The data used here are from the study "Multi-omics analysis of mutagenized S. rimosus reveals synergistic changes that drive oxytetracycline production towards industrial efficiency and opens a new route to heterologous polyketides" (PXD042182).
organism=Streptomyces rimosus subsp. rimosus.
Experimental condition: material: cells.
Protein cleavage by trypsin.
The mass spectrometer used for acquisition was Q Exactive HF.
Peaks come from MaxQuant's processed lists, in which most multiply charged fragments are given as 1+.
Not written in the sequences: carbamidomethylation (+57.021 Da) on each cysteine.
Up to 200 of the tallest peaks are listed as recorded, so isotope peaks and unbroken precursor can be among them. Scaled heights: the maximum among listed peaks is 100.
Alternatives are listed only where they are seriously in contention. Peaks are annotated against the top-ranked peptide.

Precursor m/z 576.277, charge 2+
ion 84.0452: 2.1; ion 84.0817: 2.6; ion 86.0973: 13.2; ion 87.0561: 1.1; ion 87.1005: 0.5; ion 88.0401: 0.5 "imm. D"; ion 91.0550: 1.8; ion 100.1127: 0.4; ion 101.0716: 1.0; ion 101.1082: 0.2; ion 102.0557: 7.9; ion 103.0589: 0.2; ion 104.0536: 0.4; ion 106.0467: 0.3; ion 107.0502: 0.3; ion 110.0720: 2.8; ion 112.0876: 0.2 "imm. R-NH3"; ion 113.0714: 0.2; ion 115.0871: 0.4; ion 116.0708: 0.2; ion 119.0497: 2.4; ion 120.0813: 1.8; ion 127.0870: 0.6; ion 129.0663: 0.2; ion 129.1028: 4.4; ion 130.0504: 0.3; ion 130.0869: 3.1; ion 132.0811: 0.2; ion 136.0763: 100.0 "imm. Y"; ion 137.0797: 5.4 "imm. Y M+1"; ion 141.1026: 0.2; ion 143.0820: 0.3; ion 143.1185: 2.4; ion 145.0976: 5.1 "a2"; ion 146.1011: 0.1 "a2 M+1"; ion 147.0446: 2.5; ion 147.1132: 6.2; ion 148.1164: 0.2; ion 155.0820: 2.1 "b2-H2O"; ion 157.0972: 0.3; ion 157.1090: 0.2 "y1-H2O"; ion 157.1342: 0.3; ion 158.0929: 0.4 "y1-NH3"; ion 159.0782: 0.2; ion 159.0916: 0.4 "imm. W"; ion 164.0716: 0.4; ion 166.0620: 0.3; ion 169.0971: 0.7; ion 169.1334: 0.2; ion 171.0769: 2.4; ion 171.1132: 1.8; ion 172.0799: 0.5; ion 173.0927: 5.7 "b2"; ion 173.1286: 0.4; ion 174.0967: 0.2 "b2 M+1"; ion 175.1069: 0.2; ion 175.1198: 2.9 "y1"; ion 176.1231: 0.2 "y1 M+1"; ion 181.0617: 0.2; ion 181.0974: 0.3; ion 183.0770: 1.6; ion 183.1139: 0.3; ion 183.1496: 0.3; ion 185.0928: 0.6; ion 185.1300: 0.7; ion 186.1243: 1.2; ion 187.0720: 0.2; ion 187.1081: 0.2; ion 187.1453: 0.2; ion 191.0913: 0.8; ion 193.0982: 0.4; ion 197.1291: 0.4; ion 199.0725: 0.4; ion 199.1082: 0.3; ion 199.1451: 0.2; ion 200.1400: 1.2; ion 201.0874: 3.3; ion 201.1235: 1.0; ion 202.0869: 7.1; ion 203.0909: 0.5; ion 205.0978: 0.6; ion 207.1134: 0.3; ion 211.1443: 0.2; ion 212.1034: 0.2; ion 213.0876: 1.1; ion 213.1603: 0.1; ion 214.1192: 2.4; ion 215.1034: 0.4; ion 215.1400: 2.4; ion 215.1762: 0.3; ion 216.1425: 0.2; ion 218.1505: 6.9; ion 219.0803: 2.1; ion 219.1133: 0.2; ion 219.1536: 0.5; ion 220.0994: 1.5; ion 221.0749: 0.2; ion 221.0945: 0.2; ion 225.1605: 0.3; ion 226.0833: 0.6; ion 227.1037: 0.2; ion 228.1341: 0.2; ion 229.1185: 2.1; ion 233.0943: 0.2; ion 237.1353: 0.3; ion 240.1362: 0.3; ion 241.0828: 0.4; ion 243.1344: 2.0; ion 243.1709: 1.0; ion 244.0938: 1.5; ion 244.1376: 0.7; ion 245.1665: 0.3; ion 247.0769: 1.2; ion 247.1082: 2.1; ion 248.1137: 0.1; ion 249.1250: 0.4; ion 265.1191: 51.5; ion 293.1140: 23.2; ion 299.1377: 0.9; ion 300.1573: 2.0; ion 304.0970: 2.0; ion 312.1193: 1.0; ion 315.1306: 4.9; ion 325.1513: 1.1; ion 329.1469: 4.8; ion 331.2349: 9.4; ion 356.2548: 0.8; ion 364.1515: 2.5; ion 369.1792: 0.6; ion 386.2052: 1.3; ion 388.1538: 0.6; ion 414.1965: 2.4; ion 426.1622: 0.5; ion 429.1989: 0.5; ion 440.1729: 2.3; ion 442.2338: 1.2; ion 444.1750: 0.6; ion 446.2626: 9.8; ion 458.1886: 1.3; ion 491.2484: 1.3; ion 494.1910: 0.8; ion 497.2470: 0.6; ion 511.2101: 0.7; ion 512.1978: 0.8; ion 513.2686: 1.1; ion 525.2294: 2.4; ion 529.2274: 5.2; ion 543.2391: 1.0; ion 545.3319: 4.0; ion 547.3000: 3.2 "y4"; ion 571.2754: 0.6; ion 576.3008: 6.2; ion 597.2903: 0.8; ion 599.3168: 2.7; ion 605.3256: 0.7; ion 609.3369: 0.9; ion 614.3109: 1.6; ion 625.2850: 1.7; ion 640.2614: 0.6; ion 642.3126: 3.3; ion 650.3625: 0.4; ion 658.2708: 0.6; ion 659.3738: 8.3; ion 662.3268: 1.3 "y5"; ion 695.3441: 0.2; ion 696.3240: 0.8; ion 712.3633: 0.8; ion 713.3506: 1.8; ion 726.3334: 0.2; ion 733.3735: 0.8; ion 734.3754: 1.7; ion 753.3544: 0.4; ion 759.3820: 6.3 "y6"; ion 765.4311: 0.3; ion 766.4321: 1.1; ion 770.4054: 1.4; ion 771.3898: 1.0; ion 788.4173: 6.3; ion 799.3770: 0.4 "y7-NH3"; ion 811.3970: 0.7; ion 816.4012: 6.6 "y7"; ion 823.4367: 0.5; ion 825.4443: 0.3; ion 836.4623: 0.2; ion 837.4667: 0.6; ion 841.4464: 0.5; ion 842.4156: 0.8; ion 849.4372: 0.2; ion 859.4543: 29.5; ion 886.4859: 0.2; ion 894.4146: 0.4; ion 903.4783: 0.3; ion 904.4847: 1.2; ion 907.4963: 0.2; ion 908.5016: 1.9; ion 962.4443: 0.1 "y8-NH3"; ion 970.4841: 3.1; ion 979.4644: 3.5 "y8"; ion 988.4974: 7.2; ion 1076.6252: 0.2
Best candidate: TAYGPDWSVR [near certain, 99%]
PTMs: none | Calculated monoisotopic mass: 1150.5407 Da | Backbone bonds with an ion: 6 of 9 | Species: Streptomyces rimosus | Precursor neutral mass: 1150.539 Da | Order taken from the database: T1-A2, W7-V9